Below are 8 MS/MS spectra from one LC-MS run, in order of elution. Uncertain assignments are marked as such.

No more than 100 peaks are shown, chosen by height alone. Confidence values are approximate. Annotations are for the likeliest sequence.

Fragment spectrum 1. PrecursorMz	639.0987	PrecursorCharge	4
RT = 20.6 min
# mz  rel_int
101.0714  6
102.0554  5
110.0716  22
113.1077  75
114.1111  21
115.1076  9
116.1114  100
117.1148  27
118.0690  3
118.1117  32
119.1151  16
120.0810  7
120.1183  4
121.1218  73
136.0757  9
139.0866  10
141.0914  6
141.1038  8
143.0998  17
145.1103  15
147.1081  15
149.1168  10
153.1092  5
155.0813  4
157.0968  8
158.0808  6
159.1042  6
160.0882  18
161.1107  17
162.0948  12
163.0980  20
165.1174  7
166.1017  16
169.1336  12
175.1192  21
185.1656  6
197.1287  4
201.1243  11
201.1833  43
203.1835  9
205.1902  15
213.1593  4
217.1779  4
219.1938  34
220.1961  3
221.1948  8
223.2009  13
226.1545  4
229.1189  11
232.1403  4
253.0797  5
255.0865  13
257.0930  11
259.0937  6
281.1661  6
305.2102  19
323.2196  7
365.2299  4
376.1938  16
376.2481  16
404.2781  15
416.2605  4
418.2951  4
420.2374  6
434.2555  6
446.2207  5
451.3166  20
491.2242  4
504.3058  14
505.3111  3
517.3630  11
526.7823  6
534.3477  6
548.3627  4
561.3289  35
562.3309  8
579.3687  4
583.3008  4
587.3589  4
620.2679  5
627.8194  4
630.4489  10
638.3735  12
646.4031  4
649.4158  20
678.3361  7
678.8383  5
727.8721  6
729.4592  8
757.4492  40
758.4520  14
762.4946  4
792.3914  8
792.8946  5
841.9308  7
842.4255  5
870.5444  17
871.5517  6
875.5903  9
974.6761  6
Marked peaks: 116.1114 is tag reporter, 113.1077 is tag reporter, 121.1218 is tag reporter, 757.4492 is b5, 561.3289 is b3, 118.1117 is tag reporter, 117.1148 is tag reporter, 175.1192 is y1, 114.1111 is tag reporter, 305.2102 is whole tag, 870.5444 is b6, 376.2481 is b1, 119.1151 is tag reporter, 376.1938 is y3, 504.3058 is b2, 758.4520 is b5 13C, 115.1076 is tag reporter, 562.3309 is b3 13C, 792.3914 is y11++, 729.4592 is a5, 841.9308 is y12++, 678.3361 is y9++, 101.0714 is immonium Q, 727.8721 is y10++, 871.5517 is b6 13C, 526.7823 is y6++, 842.4255 is y12++ 13C, 102.0554 is immonium E, 678.8383 is y9++ 13C, 620.2679 is y5, 792.8946 is y11++ 13C, 627.8194 is y8++, 120.1183 is tag reporter, 491.2242 is y4, 505.3111 is b2 13C
Best match: (itraq8)-AQGPVIVEVTSDK(itraq8)EDSNR via the M+1 peak
Reliability: 99%
Elemental formula: C94[13C]14H182N30[15N]2O38; Cleavages seen: 14 of 17; Taxon: Acanthochromis polyacanthus

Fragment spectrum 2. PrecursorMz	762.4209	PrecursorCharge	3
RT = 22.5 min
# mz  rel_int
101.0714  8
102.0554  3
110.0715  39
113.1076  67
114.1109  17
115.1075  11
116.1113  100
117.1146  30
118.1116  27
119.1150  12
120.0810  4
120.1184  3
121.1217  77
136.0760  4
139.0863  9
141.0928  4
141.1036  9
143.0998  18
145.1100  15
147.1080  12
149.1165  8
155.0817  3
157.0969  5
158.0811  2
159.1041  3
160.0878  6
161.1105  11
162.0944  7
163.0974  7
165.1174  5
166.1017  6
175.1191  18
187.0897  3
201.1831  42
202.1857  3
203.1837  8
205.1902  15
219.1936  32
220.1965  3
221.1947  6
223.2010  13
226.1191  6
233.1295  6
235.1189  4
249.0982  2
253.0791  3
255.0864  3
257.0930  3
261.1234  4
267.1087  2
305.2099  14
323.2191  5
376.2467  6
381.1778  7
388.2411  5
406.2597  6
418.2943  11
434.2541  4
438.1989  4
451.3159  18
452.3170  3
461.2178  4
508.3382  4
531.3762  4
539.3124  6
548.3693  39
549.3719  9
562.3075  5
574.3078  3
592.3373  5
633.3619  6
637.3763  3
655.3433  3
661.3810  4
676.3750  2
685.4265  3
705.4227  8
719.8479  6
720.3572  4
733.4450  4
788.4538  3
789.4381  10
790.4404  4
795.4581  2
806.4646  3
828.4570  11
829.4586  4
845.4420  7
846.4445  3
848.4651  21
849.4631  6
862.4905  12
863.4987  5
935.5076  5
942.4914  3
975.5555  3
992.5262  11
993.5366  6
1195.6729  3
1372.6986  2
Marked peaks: 116.1113 is tag reporter, 121.1217 is tag reporter, 113.1076 is tag reporter, 110.0715 is immonium H, 548.3693 is y2, 117.1146 is tag reporter, 118.1116 is tag reporter, 451.3159 is y1, 114.1109 is tag reporter, 305.2099 is whole tag, 119.1150 is tag reporter, 992.5262 is b6, 115.1075 is tag reporter, 549.3719 is y2 13C, 705.4227 is b3, 101.0714 is immonium Q, 381.1778 is internal EGPP, 406.2597 is b1, 993.5366 is b6 13C, 935.5076 is b5, 592.3373 is b2, 120.1184 is tag reporter, 685.4265 is y3, 102.0554 is immonium E, 1195.6729 is y8, 806.4646 is b4, 788.4538 is b4-H2O, 452.3170 is y1 13C, 1372.6986 is b10
Best match: (itraq8)-TWLTEGPPADVQHPK(itraq8) via the M+1 peak
Reliability: 99%
Elemental formula: C90[13C]14H162N26[15N]2O29; Cleavages seen: 11 of 14

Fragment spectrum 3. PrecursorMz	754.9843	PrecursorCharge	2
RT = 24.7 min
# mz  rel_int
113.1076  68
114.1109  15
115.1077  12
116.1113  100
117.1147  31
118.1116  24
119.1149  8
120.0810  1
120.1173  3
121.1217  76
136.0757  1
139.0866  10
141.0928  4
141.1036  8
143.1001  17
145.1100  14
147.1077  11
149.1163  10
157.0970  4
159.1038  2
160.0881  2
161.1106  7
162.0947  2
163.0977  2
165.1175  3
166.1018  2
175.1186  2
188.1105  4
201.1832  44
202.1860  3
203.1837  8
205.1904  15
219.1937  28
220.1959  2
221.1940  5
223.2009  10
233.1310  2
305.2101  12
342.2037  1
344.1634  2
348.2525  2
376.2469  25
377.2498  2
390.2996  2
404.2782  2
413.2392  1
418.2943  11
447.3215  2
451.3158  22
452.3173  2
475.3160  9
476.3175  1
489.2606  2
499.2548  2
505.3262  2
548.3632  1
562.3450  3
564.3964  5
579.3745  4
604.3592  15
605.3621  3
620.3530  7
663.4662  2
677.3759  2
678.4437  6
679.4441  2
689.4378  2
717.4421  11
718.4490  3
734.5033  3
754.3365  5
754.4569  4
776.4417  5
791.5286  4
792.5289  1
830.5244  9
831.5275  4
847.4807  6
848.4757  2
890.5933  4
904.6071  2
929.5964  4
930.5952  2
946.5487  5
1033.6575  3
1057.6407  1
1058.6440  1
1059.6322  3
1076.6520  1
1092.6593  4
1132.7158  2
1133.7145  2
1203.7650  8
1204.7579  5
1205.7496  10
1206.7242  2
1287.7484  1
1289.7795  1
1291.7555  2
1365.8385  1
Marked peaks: 116.1113 is tag reporter, 121.1217 is tag reporter, 113.1076 is tag reporter, 117.1147 is tag reporter, 376.2469 is b1, 118.1116 is tag reporter, 451.3158 is y1, 114.1109 is tag reporter, 604.3592 is b3, 115.1077 is tag reporter, 305.2101 is whole tag, 717.4421 is b4, 475.3160 is b2, 830.5244 is b5, 119.1149 is tag reporter, 678.4437 is y3, 579.3745 is y2, 929.5964 is b6, 831.5275 is b5 13C, 791.5286 is y4, 605.3621 is b3 13C, 718.4490 is b4 13C, 1033.6575 is y6, 120.1173 is tag reporter, 562.3450 is y2-NH3, 452.3173 is y1 13C, 1132.7158 is y7, 1133.7145 is y7 13C, 904.6071 is y5, 377.2498 is b1 13C, 348.2525 is a1, 447.3215 is a2, 679.4441 is y3 13C, 930.5952 is b6 13C, 342.2037 is internal VEI, 792.5289 is y4 13C, 1058.6440 is b7 13C, 476.3175 is b2 13C, 1057.6407 is b7
Best match: (itraq8)-AVEIIVQK(itraq8) via the M+1 peak
Reliability: 99%
Elemental formula: C55[13C]14H122N16[15N]2O18; Cleavages seen: 7 of 7

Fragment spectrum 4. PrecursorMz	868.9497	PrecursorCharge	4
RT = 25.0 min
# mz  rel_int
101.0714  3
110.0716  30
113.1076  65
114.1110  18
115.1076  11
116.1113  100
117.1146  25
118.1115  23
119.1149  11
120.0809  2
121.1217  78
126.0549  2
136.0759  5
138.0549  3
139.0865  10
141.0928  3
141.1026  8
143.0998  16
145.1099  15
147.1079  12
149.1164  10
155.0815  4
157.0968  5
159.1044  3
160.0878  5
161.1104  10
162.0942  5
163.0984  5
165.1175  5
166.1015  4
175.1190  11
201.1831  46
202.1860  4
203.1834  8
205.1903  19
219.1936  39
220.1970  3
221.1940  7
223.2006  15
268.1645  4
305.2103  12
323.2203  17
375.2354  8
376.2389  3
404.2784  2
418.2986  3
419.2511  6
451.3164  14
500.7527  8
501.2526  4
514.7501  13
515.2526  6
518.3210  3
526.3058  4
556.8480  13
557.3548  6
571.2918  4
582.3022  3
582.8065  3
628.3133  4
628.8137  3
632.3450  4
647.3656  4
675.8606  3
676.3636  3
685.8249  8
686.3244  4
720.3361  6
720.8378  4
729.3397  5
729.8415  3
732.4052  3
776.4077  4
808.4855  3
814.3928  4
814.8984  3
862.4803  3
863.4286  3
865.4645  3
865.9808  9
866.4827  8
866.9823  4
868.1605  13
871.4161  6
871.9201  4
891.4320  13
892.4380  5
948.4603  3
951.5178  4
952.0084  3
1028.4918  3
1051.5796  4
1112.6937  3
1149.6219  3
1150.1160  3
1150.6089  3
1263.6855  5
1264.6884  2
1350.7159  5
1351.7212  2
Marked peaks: 116.1113 is tag reporter, 121.1217 is tag reporter, 113.1076 is tag reporter, 110.0716 is immonium H, 117.1146 is tag reporter, 118.1115 is tag reporter, 114.1110 is tag reporter, 891.4320 is b5, 514.7501 is b6++, 305.2103 is whole tag, 115.1076 is tag reporter, 119.1149 is tag reporter, 175.1190 is y1, 865.9808 is y13++, 866.4827 is y13++ 13C, 685.8249 is b9++, 375.2354 is y3, 871.4161 is b13++, 515.2526 is b6++ 13C, 720.3361 is b10-H2O++, 419.2511 is b1, 729.3397 is b10++, 892.4380 is b5 13C, 1350.7159 is y9, 1263.6855 is y8, 686.3244 is b9++ 13C, 1051.5796 is y17++, 647.3656 is b3, 871.9201 is b13++ 13C, 268.1645 is internal PGL, 526.3058 is y6++, 951.5178 is y15++, 628.3133 is b8++, 776.4077 is b4, 571.2918 is b7++, 720.8378 is b10-H2O++ 13C, 866.9823 is y13++ 13C2, 814.3928 is b12++, 632.3450 is y8++, 1028.4918 is b6, 675.8606 is y9++, 729.8415 is b10++ 13C, 628.8137 is b8++ 13C, 948.4603 is b15++, 676.3636 is y9++ 13C, 518.3210 is b2, 376.2389 is y3 13C, 732.4052 is y10++, 1149.6219 is y7-NH3, 814.8984 is b12++ 13C, 1264.6884 is y8 13C, 1351.7212 is y9 13C
Best match: (itraq8)-NVEEDHLNDSLGNPGLISPDK(itraq8)EDLSR via the M+1 peak
Reliability: 99%
Elemental formula: C133[13C]14H239N41[15N]2O53; Cleavages seen: 20 of 25; Taxon: Acanthochromis polyacanthus

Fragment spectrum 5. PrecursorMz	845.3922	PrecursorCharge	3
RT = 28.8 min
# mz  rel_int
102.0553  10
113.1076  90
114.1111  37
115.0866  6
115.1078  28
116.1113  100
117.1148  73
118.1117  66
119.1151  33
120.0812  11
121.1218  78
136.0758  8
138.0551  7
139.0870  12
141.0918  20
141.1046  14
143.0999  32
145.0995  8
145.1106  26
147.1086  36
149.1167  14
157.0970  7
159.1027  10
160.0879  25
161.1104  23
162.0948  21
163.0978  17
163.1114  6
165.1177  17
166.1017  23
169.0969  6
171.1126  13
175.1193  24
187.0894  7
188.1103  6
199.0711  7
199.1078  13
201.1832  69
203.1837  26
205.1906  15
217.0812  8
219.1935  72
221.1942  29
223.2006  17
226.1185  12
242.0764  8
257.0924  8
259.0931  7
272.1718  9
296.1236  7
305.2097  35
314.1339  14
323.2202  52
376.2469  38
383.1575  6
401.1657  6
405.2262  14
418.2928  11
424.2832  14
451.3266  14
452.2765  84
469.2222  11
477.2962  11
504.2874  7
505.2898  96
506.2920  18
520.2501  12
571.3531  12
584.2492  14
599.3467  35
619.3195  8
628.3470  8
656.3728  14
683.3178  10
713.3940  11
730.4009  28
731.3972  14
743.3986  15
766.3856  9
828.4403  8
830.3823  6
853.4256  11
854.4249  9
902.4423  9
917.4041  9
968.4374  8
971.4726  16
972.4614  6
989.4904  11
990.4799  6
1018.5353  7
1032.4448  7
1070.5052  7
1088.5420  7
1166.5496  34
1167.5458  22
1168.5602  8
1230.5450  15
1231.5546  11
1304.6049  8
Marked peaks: 116.1113 is tag reporter, 505.2898 is b2, 113.1076 is tag reporter, 121.1218 is tag reporter, 117.1148 is tag reporter, 118.1117 is tag reporter, 376.2469 is b1, 114.1111 is tag reporter, 305.2097 is whole tag, 1166.5496 is y10-CH4SO, 119.1151 is tag reporter, 115.1078 is tag reporter, 730.4009 is b4, 175.1193 is y1, 1167.5458 is y10-CH4SO 13C, 506.2920 is b2 13C, 971.4726 is b7-H2O, 1230.5450 is y10, 314.1339 is internal SEP, 405.2262 is y3-CH4SO, 584.2492 is y4, 520.2501 is y4-CH4SO, 989.4904 is b7, 1231.5546 is y10 13C, 469.2222 is y3, 477.2962 is a2, 683.3178 is y5, 102.0553 is immonium E, 766.3856 is y6-CH4SO, 917.4041 is y7, 902.4423 is b6, 1304.6049 is b10, 619.3195 is y5-CH4SO, 1032.4448 is y8, 296.1236 is internal SEP-H2O, 1088.5420 is b8, 401.1657 is internal PTDS, 972.4614 is b7-NH3, 830.3823 is y6
Best match: (itraq8)-AEPQN(deam)GSVSEPTDSFVDFM(ox)R
Reliability: 98%
Elemental formula: C101[13C]7H164N27[15N]O40S; Precursor mass error: -1.5 ppm; Cleavages seen: 14 of 19

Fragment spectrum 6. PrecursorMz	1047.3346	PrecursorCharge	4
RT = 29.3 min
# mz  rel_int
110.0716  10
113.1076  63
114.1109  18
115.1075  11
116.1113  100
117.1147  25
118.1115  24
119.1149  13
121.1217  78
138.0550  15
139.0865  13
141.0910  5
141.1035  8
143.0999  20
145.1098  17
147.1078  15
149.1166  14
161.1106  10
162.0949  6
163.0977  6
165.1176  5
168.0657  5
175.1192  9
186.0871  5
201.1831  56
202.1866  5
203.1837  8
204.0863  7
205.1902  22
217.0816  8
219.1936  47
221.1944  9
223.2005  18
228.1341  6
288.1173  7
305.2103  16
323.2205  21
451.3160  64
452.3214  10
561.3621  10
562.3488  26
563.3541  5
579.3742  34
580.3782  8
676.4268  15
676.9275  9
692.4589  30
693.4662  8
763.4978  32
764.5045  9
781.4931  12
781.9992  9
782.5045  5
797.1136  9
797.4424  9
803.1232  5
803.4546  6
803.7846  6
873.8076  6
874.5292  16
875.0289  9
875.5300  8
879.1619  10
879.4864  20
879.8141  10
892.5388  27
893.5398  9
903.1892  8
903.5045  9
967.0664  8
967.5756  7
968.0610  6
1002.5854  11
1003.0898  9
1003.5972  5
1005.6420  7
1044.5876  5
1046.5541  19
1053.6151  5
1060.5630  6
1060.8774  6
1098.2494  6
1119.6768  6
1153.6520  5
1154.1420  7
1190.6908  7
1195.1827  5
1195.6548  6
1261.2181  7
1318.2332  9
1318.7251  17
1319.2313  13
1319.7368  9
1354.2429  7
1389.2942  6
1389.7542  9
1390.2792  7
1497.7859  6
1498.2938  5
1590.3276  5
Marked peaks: 116.1113 is tag reporter, 121.1217 is tag reporter, 451.3160 is y1, 113.1076 is tag reporter, 579.3742 is y2, 763.4978 is y4, 692.4589 is y3, 892.5388 is y5, 562.3488 is y2-NH3, 117.1147 is tag reporter, 118.1115 is tag reporter, 114.1109 is tag reporter, 1318.7251 is b22++ 13C, 874.5292 is b13++, 305.2103 is whole tag, 676.4268 is b9++, 1319.2313 is b22++ 13C2, 119.1149 is tag reporter, 781.4931 is b11++, 115.1075 is tag reporter, 1002.5854 is b16++, 879.1619 is b22+++, 561.3621 is y2-H2O, 452.3214 is y1 13C, 1318.2332 is b22++, 1389.7542 is y10-NH3, 875.0289 is b13++ 13C, 764.5045 is y4 13C, 676.9275 is b9++ 13C, 893.5398 is y5 13C, 1319.7368 is b22++ 13C3, 1003.0898 is b16++ 13C, 781.9992 is b11++ 13C, 875.5300 is b13++ 13C2, 693.4662 is y3 13C, 580.3782 is y2 13C, 967.0664 is b15++, 967.5756 is b15++ 13C, 1190.6908 is y8, 288.1173 is internal ASE, 803.7846 is b20+++ 13C2, 1119.6768 is y7, 1195.6548 is b20-NH3++, 803.4546 is b20+++ 13C, 563.3541 is y2-NH3 13C, 782.5045 is b11++ 13C2, 803.1232 is b20+++, 1195.1827 is b20-H2O++, 1153.6520 is b19++, 1044.5876 is b17-NH3++, 1003.5972 is b16++ 13C2
Best match: (itraq8)-RRPVPLNITPIGEGQATSNTIDAASEANLEALQK(itraq8) via the M+3 peak
Reliability: 60%
Other candidates: (itraq8)-RRPVPLNITPIGEGQATSN(deam)TIDAASEANLEALQK(itraq8) via the M+2 peak [40%]
Either deamidation, or the instrument picked a heavier isotope.
Taxon: Acanthochromis polyacanthus

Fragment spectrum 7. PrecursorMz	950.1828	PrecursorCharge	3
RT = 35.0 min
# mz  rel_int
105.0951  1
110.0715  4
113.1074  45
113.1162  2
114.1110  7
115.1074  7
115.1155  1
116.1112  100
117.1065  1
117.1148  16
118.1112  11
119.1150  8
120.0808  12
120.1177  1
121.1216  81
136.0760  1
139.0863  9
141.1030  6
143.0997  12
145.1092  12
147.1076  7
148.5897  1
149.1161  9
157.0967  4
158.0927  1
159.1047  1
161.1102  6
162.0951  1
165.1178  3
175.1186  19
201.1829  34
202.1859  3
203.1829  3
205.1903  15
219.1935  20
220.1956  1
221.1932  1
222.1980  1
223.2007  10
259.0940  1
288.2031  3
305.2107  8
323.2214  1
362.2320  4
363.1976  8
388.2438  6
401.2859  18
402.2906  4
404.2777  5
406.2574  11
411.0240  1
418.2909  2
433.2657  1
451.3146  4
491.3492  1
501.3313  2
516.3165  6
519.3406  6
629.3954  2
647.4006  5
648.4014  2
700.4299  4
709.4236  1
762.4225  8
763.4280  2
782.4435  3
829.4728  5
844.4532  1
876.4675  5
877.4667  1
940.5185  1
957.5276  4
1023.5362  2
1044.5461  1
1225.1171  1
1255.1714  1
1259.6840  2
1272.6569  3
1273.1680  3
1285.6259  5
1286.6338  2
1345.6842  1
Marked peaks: 116.1112 is tag reporter, 121.1216 is tag reporter, 113.1074 is tag reporter, 175.1186 is y1, 401.2859 is y3, 117.1148 is tag reporter, 118.1112 is tag reporter, 406.2574 is b1, 762.4225 is b4, 305.2107 is whole tag, 119.1150 is tag reporter, 114.1110 is tag reporter, 115.1074 is tag reporter, 519.3406 is b2, 516.3165 is y4, 647.4006 is b3, 829.4728 is y7, 1285.6259 is b8, 876.4675 is b5, 957.5276 is y8, 402.2906 is y3 13C, 700.4299 is y6, 288.2031 is y2, 1272.6569 is b17-NH3++, 782.4435 is y11++, 1273.1680 is b17-NH3++ 13C, 629.3954 is y5, 763.4280 is b4 13C, 501.3313 is b2-H2O, 1286.6338 is b8 13C, 113.1162 is tag reporter, 1023.5362 is b6, 648.4014 is b3 13C, 158.0927 is y1-NH3, 877.4667 is b5 13C, 940.5185 is y8-NH3, 120.1177 is tag reporter, 491.3492 is a2, 117.1065 is tag reporter, 115.1155 is tag reporter
Best match: (itraq8)-TIQN(deam)NFFDSSK(itraq8)QEAIDILR
Reliability: 85%
Other candidates: (itraq8)-TIQNN(deam)FFDSSK(itraq8)QEAIDILR [10%]
The doubt is over which residue is modified.
Elemental formula: C112[13C]14H202N32[15N]2O40; Precursor mass error: +1.3 ppm; Cleavages seen: 15 of 18

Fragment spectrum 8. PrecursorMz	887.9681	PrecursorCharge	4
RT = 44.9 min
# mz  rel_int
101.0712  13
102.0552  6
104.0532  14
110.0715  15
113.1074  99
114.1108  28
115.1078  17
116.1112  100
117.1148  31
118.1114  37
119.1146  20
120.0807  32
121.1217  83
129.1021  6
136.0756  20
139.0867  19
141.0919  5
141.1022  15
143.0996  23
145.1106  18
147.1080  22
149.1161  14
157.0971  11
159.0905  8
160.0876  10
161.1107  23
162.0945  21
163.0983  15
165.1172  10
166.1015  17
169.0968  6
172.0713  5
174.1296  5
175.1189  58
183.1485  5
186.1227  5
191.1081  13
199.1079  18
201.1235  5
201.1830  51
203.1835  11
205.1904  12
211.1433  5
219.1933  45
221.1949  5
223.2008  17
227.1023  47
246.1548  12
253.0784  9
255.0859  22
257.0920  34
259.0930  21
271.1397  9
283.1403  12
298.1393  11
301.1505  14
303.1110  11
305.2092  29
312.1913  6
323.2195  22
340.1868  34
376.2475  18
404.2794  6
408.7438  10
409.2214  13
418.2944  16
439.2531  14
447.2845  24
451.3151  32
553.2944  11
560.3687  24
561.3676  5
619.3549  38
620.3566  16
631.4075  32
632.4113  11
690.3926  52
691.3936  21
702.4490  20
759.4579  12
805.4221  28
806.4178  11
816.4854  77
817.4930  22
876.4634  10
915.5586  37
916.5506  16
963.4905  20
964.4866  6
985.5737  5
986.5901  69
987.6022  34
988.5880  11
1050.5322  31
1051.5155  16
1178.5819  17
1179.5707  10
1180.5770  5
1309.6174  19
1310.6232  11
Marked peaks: 116.1112 is tag reporter, 113.1074 is tag reporter, 121.1217 is tag reporter, 816.4854 is b7, 986.5901 is b9, 175.1189 is y1, 690.3926 is y6, 619.3549 is y5, 915.5586 is b8, 118.1114 is tag reporter, 340.1868 is internal PEL, 987.6022 is b9 13C, 631.4075 is b4, 117.1148 is tag reporter, 1050.5322 is y10, 805.4221 is y7, 114.1108 is tag reporter, 560.3687 is b3, 447.2845 is b2, 817.4930 is b7 13C, 691.3936 is y6 13C, 119.1146 is tag reporter, 963.4905 is y9, 702.4490 is b5, 136.0756 is immonium Y, 1309.6174 is y12, 376.2475 is b1, 1178.5819 is y11, 115.1078 is tag reporter, 620.3566 is y5 13C, 439.2531 is internal PELV, 104.0532 is immonium M, 301.1505 is internal VNS, 101.0712 is immonium Q, 759.4579 is b6, 283.1403 is internal VNS-H2O, 246.1548 is y2, 298.1393 is internal APE, 1310.6232 is y12 13C, 632.4113 is b4 13C, 303.1110 is internal MGN, 553.2944 is internal PELVN, 876.4634 is y8, 271.1397 is internal GNV, 964.4866 is y9 13C, 102.0552 is immonium E, 561.3676 is b3 13C
Best match: (itraq8)-AALAAGGVAPELVNSVIMGNVMQSSADAPYIAR via the M+1 peak
Reliability: 75%
Other candidates: (itraq8)-AALAAGGVAPELVN(deam)SVIMGNVMQSSADAPYIAR [15%]; (itraq8)-AALAAGGVAPELVNSVIMGN(deam)VMQSSADAPYIAR [10%]
Either deamidation, or the instrument picked a heavier isotope.

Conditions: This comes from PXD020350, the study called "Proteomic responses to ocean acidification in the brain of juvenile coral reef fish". The sample analysed here came from Acanthochromis polyacanthus. Experimental condition: material: whole brain; time: juvenile, 5 weeks old; extract: protein, tryptic peptides, SCX fractionated; mixed channels: control and elevated CO2 (short-term, long-term, inter-generational) for sensitive and tolerant parental phenotypes. Digested with trypsin. Spectra from Q Exactive HF.